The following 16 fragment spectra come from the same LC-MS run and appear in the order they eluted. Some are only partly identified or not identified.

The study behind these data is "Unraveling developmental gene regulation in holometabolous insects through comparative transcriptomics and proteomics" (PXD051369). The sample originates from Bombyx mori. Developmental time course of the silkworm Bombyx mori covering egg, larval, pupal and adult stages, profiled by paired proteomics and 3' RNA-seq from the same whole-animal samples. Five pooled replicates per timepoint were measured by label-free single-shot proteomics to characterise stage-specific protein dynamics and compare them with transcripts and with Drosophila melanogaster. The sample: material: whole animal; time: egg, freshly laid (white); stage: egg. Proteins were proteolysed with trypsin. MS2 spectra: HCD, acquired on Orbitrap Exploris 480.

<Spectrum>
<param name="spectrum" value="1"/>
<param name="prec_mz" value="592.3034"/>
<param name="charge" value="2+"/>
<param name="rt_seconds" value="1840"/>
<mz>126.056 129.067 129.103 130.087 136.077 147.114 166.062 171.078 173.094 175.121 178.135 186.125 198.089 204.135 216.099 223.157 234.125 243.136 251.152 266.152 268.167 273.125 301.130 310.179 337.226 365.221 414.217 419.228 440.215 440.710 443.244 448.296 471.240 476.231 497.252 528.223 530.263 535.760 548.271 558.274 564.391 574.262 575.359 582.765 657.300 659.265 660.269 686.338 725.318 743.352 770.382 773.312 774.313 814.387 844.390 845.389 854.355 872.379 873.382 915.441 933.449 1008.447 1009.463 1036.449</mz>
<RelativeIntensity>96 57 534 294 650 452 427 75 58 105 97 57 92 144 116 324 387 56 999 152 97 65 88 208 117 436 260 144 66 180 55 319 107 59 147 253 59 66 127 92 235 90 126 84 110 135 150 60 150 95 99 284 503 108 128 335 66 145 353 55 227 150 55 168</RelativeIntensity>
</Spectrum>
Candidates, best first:
1) LHYIGHSQGAT | highly likely
Modified residues: none; Intensity explained: 26%; Neutral mass: 1182.592 Da; Cleavage: one end was not made by the enzyme
Peak identities: immonium Y (136.077); y2-H2O (173.094); a2 (223.157); b2 (251.152); b3 (414.217); int HYIG (471.240); b9²⁺ (497.252); y10²⁺ (535.760); y7 (657.300); y8 (770.382); y9-H2O (915.441); y9 (933.449)

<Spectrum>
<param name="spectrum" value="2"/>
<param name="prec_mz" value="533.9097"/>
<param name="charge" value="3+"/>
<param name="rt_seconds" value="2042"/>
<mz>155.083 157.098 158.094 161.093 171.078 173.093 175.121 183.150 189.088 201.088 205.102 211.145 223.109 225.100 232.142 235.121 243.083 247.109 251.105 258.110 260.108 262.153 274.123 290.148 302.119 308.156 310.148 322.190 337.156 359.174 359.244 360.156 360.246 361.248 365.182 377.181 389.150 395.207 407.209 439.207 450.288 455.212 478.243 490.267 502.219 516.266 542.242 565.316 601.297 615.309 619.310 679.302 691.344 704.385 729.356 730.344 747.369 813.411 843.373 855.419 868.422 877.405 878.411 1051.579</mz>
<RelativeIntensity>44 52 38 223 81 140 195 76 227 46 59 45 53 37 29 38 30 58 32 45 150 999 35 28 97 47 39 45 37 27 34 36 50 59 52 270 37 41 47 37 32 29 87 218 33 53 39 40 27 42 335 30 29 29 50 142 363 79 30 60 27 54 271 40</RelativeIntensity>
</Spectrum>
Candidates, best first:
1) TAHSYYPTHM[Oxidation]YGR | highly likely
Modified residues: oxidation on M10; Intensity explained: 15%; Neutral mass: 1598.707 Da; Cleavage: one end was not made by the enzyme
Peak identities: b2-H2O (155.083); y1-NH3 (158.094); b2 (173.093); y1 (175.121); y2 (232.142); y3 (395.207); y7-CH4SO²⁺ (407.209); y7²⁺ (439.207); y4-CH4SO (478.243); y4 (542.242); y5-CH4SO (615.309); y5 (679.302); y7-CH4SO (813.411); y7 (877.405)

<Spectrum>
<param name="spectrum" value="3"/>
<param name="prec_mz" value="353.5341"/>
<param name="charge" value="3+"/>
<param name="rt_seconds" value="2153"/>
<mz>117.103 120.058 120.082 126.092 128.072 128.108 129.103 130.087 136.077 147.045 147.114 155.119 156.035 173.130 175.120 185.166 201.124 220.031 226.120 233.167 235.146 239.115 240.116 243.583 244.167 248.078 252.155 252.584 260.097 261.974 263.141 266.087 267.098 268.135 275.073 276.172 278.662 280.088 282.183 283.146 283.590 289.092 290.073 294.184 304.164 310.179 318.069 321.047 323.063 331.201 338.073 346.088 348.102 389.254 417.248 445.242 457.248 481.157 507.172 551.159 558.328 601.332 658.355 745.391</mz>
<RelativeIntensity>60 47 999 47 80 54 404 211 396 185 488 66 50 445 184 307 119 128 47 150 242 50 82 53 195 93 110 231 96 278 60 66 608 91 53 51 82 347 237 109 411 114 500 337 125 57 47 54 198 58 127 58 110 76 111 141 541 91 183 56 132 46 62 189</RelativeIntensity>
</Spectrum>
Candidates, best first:
1) LSISGPDGK[Carbamidomethyl]K | about even
Neutral mass: 1057.580 Da
Peak identities: y1-H2O (129.103); y1-NH3 (130.087); y1 (147.114); a2 (173.130); b2 (201.124); y3 (389.254); y5 (601.332); y6 (658.355); y7 (745.391)

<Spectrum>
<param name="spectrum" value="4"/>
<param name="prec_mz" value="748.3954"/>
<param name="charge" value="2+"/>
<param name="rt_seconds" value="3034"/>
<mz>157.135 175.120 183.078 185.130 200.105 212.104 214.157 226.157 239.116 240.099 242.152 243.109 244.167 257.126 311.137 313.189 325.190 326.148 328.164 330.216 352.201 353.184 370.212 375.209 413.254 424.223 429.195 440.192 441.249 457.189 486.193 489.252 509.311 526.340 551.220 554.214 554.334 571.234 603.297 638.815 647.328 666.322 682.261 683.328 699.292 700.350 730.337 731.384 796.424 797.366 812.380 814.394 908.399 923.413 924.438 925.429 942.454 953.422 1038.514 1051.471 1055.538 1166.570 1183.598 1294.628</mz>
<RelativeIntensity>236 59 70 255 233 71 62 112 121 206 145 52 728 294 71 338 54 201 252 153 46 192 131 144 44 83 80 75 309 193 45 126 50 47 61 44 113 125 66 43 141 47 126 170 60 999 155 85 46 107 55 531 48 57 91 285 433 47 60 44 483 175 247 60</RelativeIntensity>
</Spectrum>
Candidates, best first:
1) IAQQLQNPNNMPK | almost certain
Modified residues: none; Intensity explained: 76%; Neutral mass: 1494.776 Da; Cleavage: one end was not made by the enzyme
Peak identities: a2 (157.135); b2 (185.130); int AQ (200.105); int NP (212.104); int QL-CO (214.157); y2-H2O (226.157); int QL (242.152); int QN (243.109); y2 (244.167); int QQ (257.126); b3 (313.189); int NPN (326.148); int AQQ (328.164); int QQL (370.212); y3 (375.209); a4 (413.254); b4-NH3 (424.223); int NPNN (440.192); b4 (441.249); int PNNM (457.189); y4 (489.252); a5 (526.340); b5 (554.334); y5 (603.297); y6-NH3 (683.328); y6 (700.350); y7-NH3 (797.366); y7 (814.394); y8-NH3 (925.429); y8 (942.454); y9-NH3 (1038.514); y9 (1055.538); y10-NH3 (1166.570); y10 (1183.598); y11-NH3 (1294.628)

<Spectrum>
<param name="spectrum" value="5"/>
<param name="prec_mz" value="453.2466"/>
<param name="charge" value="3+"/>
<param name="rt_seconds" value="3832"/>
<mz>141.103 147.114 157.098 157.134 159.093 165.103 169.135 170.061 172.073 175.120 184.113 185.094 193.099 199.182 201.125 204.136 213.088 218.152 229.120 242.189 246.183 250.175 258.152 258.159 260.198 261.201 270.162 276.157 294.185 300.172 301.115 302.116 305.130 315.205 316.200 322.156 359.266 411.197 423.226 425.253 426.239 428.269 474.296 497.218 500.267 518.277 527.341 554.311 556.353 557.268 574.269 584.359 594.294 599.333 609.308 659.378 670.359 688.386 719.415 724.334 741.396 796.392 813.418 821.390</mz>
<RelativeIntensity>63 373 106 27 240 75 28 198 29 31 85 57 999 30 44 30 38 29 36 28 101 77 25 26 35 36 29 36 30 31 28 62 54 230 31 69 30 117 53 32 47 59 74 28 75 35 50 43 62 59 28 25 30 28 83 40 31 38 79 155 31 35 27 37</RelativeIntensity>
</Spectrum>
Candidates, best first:
1) [Delta:H(2)C(2)]-HGPISVAIDASHK | less likely
Neutral mass: 1356.718 Da
Peak identities: y1 (147.114); b6-H2O²⁺ (300.172); b5-H2O (500.267); b5 (518.277); y5 (557.268); b6-H2O (599.333); y6 (670.359); b7 (688.386); y7 (741.396)

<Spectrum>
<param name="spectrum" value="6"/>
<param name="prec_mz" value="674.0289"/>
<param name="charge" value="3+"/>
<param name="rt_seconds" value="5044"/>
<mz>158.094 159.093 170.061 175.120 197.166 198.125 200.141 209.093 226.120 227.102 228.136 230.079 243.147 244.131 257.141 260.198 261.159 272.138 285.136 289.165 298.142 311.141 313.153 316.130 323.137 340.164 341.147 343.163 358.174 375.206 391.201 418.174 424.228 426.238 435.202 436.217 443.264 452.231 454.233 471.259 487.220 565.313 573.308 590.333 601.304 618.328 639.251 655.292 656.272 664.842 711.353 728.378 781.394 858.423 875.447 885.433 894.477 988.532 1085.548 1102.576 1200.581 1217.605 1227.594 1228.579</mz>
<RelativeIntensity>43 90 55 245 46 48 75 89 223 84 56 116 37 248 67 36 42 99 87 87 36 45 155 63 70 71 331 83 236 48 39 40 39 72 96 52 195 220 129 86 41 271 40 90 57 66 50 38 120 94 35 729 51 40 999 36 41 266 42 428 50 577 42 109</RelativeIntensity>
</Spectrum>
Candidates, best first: unknown
Neutral mass: 2019.065 Da

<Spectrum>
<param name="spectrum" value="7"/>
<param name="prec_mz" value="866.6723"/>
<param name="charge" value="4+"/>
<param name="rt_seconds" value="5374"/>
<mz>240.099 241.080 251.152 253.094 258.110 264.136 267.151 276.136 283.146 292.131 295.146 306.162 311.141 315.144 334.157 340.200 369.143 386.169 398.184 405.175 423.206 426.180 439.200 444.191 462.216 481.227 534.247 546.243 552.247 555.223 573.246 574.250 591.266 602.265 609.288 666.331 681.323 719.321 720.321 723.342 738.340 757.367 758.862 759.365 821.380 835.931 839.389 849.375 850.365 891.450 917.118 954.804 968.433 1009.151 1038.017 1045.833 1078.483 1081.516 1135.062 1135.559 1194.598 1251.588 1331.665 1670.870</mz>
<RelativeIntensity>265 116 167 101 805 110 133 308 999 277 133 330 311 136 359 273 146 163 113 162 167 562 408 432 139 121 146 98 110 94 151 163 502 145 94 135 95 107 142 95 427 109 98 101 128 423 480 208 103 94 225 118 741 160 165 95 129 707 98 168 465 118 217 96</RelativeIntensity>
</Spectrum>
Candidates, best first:
1) FYQYIHDQVGHGAFEPGK[Carboxymethyl]HLIETFGGAAC[Carbamidomethyl]R | less likely
Neutral mass: 3462.660 Da
Peak identities: int IH (251.152); int HD (253.094); int YQ-CO (264.136); int GAF (276.136); a2 (283.146); int YQ (292.131); b2 (311.141); b3 (439.200); y5 (534.247); y6-NH3 (574.250); y6 (591.266); b4 (602.265); y12²⁺ (666.331); b12²⁺ (723.342); y7 (738.340); y21³⁺ (757.367); b13²⁺ (758.862); b13²⁺ 13C (759.365); y8-H2O (821.380); y8 (839.389); y25³⁺ (917.118); y26³⁺ (954.804); y9 (968.433); y27³⁺ (1009.151); b8-NH3 (1078.483); y10 (1081.516); y21²⁺ (1135.559); y11 (1194.598); b10 (1251.588); y12 (1331.665)

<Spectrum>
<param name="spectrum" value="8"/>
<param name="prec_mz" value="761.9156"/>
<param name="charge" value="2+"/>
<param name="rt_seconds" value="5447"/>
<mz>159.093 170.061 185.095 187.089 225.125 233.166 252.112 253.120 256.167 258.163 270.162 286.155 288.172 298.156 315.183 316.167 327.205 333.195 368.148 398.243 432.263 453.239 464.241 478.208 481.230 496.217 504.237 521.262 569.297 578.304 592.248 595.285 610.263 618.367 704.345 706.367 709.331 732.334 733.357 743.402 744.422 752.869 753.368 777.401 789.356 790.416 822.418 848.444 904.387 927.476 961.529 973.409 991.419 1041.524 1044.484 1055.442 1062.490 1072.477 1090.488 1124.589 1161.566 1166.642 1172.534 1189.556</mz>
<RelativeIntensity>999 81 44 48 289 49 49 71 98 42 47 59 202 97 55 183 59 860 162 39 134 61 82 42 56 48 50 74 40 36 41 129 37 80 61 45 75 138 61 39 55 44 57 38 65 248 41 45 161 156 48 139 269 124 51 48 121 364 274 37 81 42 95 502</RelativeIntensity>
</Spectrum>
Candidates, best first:
1) AALAAYLAAHNVHLS isolated at M+1 | highly likely
Modified residues: none; Intensity explained: 6%; Neutral mass: 1521.817 Da (M+1 peak)
Peak identities: b3 (256.167); b4 (327.205); b5 (398.243); y6 (706.367); y7 (777.401); y8 (848.444); y9 (961.529); y10 (1124.589); b12 (1166.642)

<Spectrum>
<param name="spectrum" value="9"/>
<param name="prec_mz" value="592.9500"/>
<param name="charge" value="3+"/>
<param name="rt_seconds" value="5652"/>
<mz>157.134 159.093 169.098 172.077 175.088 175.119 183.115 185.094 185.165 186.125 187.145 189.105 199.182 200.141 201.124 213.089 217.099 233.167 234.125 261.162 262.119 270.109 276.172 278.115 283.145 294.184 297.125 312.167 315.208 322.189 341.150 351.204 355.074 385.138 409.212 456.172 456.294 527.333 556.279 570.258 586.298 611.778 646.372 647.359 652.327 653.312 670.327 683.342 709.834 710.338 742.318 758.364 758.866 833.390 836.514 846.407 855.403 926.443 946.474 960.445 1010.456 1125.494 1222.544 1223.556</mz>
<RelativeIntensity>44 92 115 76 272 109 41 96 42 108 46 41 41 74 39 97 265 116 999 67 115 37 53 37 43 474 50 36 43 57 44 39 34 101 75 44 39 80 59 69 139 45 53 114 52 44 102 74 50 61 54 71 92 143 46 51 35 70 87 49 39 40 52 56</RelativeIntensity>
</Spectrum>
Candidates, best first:
1) NFPDGDK[Carbamidomethyl]LYNFDFK | more likely than not
2) NFPDGD[Carbamidomethyl]KLYNFDFK | less likely
Same sequence; the site is what is uncertain.
Neutral mass: 1775.828 Da
Peak identities for the leading candidate: a2 (234.125); b2 (262.119); int PDG (270.109); y2-H2O (276.172); y2 (294.184); int PDGD (385.138); y3 (409.212); y4 (556.279); int PDGDK[Carbamidomethyl] (570.258); y10²⁺ (652.327); y5 (670.327); int PDGDK[Carbamidomethyl]L (683.342); y11²⁺ (709.834); y11²⁺ 13C (710.338); y12²⁺ (758.364); y12²⁺ 13C (758.866); y6 (833.390); b8-H2O (926.443); y7 (946.474)

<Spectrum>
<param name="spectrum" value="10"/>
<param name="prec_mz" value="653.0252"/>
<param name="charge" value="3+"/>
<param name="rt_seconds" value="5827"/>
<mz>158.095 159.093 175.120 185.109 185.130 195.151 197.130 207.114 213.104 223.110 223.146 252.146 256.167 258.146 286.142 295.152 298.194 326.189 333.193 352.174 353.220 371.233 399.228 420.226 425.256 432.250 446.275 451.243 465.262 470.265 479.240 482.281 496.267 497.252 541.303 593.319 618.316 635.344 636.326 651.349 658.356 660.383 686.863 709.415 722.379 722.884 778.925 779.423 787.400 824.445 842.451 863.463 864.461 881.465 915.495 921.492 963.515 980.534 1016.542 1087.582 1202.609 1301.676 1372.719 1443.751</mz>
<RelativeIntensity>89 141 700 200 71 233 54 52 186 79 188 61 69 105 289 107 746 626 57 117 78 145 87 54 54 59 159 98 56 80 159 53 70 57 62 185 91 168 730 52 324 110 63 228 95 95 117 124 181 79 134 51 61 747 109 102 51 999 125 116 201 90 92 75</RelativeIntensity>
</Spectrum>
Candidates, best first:
1) IN[Deamidated]GILAAVDATKEPDLASR isolated at M+2 | highly likely
Modified residues: deamidation on N2; Intensity explained: 33%; Neutral mass: 1956.054 Da (M+2 peak)
Peak identities: y1-NH3 (158.095); y1 (175.120); int LAA (256.167); a3 (258.146); b3 (286.142); y3 (333.193); a4 (371.233); b4 (399.228); y4 (446.275); y12²⁺ (651.349); y6 (658.356); y13²⁺ (686.863); y14²⁺ (722.379); y14²⁺ 13C (722.884); y15²⁺ (778.925); y15²⁺ 13C (779.423); y7 (787.400); y8 (915.495); y18²⁺ (921.492); y9 (1016.542); y10 (1087.582); y11 (1202.609); y12 (1301.676); y13 (1372.719); y14 (1443.751)

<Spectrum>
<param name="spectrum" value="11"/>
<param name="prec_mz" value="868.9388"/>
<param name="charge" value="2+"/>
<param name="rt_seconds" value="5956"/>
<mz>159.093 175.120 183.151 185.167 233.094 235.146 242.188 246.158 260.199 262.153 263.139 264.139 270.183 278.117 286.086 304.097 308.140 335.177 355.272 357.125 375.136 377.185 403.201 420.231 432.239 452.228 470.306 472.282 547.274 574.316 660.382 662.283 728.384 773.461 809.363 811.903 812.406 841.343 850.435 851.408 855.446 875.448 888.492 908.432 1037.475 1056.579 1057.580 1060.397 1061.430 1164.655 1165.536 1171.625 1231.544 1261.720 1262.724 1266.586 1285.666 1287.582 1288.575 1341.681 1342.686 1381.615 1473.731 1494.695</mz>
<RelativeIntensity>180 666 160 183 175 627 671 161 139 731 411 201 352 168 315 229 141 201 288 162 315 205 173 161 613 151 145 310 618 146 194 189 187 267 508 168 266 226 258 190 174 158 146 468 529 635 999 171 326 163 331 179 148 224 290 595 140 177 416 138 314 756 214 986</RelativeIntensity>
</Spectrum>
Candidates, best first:
1) LKLDTQEVFDDWAR isolated at M+1 | almost certain
Modified residues: none; Intensity explained: 45%; Neutral mass: 1735.863 Da (M+1 peak)
Peak identities: immonium W (159.093); y1 (175.120); b2 (242.188); y2 (246.158); b3 (355.272); y3 (432.239); b4 (470.306); y6 (809.363); y13²⁺ (811.903); y13²⁺ 13C (812.406); y7 (908.432); y8 (1037.475); b9-H2O (1056.579); b9-H2O 13C (1057.580); y9 (1165.536); y10 (1266.586); y11 (1381.615); y12 (1494.695)

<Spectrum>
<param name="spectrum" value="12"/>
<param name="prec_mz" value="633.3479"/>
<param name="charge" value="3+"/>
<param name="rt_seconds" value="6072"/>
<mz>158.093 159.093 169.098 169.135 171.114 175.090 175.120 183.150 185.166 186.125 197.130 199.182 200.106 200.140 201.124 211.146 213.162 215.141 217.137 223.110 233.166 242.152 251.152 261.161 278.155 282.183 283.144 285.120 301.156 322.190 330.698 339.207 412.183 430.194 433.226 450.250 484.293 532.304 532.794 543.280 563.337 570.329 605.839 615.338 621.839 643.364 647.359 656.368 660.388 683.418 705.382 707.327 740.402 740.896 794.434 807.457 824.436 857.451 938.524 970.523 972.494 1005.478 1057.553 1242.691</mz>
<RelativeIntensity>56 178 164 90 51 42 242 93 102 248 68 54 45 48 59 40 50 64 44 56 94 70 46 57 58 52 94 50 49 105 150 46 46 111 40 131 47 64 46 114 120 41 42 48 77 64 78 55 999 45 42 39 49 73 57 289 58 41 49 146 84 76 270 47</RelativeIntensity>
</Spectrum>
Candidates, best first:
1) AKEQLIQ[Deamidated]IDELMHSIK isolated at M+1 | about even
2) AKEQLIQIDELMHSIK isolated at M+2 | less likely
Deamidation and a 13C precursor both add about 1 Da.
Neutral mass: 1897.022 Da (M+1 peak)
Peak identities for the leading candidate: b2 (200.140); y4 (484.293); y9²⁺ (543.280); b5 (570.329); y5 (615.338); b6 (683.418); b7-H2O (794.434); y7 (857.451); y8 (972.494)

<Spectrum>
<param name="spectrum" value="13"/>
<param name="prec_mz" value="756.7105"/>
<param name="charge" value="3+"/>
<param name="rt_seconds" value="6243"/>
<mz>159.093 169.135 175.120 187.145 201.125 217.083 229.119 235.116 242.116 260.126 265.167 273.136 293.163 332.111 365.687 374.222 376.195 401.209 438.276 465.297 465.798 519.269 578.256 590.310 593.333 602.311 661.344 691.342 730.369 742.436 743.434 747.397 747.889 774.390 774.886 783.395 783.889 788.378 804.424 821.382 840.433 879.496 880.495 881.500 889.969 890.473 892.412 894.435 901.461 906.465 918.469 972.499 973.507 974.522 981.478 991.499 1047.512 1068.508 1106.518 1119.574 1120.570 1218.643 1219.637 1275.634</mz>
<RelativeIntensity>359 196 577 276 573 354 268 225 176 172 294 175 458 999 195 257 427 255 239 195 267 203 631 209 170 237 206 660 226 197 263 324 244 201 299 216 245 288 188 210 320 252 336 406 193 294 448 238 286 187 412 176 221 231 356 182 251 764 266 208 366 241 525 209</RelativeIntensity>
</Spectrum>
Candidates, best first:
1) HPNAVAAC[Carbamidomethyl]AVDLENLISDSNR isolated at M+2 | almost certain
Modified residues: carbamidomethylation on C8; Intensity explained: 29%; Neutral mass: 2267.110 Da (M+2 peak)
Peak identities: y1 (175.120); b2 (235.116); y3 (376.195); b5 (519.269); y5 (578.256); b6 (590.310); b7 (661.344); y6 (691.342); b15²⁺ (788.378); y7 (804.424); b8 (821.382); b9 (892.412); y8 (918.469); b10 (991.499); y9 (1047.512); b11 (1106.518); y11 (1275.634)

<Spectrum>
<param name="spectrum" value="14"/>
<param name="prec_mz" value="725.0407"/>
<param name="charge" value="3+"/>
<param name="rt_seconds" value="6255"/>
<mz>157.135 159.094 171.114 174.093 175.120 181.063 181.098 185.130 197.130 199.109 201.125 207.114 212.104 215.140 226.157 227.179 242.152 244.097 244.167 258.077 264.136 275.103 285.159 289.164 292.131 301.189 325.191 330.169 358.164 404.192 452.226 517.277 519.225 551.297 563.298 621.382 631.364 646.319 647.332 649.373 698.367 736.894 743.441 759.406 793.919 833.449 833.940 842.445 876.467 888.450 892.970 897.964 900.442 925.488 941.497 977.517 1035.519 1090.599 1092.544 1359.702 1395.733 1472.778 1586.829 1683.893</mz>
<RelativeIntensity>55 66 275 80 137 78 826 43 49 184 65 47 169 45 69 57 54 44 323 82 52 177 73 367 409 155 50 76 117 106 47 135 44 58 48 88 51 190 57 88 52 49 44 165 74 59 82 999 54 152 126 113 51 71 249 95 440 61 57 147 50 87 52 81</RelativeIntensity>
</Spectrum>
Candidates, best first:
1) YQPTPNID[Dehydrated]KVFEIEIDGGR | highly likely
Modified residues: dehydration on D8; Intensity explained: 71%; Neutral mass: 2172.100 Da
Peak identities: int PT-CO (171.114); y1 (175.120); int PT-H2O (181.098); int PT (199.109); int PN (212.104); a2 (264.136); b2-NH3 (275.103); y3 (289.164); b2 (292.131); int PNI (325.191); int EID (358.164); y4 (404.192); y5 (517.277); y6 (646.319); int PNID[Dehydrated]KV (649.373); y13²⁺ (736.894); y7 (759.406); y14²⁺ (793.919); y15-NH3²⁺ (833.940); y15²⁺ (842.445); b15-H2O²⁺ (876.467); y8 (888.450); y16²⁺ (892.970); y17²⁺ (941.497); y9 (1035.519); y12 (1359.702); y13 (1472.778); y14 (1586.829); y15 (1683.893)

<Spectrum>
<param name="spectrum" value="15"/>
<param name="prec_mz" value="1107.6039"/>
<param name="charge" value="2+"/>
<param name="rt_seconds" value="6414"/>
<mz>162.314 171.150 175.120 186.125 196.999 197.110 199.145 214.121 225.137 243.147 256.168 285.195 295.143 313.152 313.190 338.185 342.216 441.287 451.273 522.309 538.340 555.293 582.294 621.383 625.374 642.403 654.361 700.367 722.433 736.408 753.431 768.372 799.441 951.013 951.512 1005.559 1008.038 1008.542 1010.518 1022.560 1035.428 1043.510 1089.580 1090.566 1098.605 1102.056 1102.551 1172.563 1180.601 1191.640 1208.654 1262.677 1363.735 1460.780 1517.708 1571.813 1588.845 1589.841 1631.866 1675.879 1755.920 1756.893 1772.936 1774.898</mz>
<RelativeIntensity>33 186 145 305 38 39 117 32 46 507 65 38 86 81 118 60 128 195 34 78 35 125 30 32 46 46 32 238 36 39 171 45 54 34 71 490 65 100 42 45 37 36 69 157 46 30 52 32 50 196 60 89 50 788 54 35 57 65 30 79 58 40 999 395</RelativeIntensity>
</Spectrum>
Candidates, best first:
1) VVGGKPSQPTAWPWTVAIYR isolated at M+1 | almost certain
Modified residues: none; Intensity explained: 77%; Neutral mass: 2213.193 Da (M+1 peak)
Peak identities: a2 (171.150); y1 (175.120); int GK (186.125); b2 (199.145); int VGG (214.121); int GGK (243.147); b3 (256.168); a4 (285.195); int PSQ-H2O (295.143); int PSQ (313.152); b4 (313.190); y2 (338.185); int VGGK (342.216); b5 (441.287); y3 (451.273); y4 (522.309); b6 (538.340); int PSQPTA (582.294); y5 (621.383); b7 (625.374); y6 (722.433); b8-NH3 (736.408); b8 (753.431); y16²⁺ (951.013); y16²⁺ 13C (951.512); y8 (1005.559); y18²⁺ (1008.038); y18²⁺ 13C (1008.542); b11 (1022.560); precursor-NH3²⁺ (1098.605); y9 (1191.640); b12 (1208.654); y10 (1262.677); y11 (1363.735); y12 (1460.780); y13-NH3 (1571.813); y13 (1588.845); y13 13C (1589.841); y14 (1675.879); y15-NH3 (1755.920); y15 (1772.936)

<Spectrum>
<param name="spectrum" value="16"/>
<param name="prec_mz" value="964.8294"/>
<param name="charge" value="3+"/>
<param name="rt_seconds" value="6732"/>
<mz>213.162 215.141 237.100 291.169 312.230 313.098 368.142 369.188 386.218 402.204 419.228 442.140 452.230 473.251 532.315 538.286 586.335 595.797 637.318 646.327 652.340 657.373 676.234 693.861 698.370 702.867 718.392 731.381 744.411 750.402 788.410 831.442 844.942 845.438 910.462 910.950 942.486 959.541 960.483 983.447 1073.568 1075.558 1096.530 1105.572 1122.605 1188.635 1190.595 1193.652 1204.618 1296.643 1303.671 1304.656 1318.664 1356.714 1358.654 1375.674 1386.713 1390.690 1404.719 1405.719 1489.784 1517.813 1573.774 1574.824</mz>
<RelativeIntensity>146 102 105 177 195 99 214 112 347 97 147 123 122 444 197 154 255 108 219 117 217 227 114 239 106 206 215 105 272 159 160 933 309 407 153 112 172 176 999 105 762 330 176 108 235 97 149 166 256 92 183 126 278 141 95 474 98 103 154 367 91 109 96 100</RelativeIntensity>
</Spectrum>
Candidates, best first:
1) LPN[Ammonia-loss]GQTRPLDIDTLGNMLESSALSPNR | about even
2) LPNGQ[Ammonia-loss]TRPLDIDTLGNMLESSALSPNR | less likely
Same sequence; the site is what is uncertain.
Neutral mass: 2891.466 Da
Peak identities for the leading candidate: int TL (215.141); y3-NH3 (369.188); y3 (386.218); y4 (473.251); b10²⁺ (538.286); y5 (586.335); b12²⁺ (652.340); y6 (657.373); b13-H2O²⁺ (693.861); b13²⁺ (702.867); y7 (744.411); b7 (750.402); y8 (831.442); b16²⁺ (844.942); b16²⁺ 13C (845.438); b17²⁺ (910.462); y9 (960.483); y10 (1073.568); b10 (1075.558); b11 (1188.635); y11 (1204.618); b12 (1303.671); y12 (1318.664); y13-NH3 (1358.654); y13 (1375.674); b13-H2O (1386.713); b13 (1404.719); b14 (1517.813); b15 (1574.824)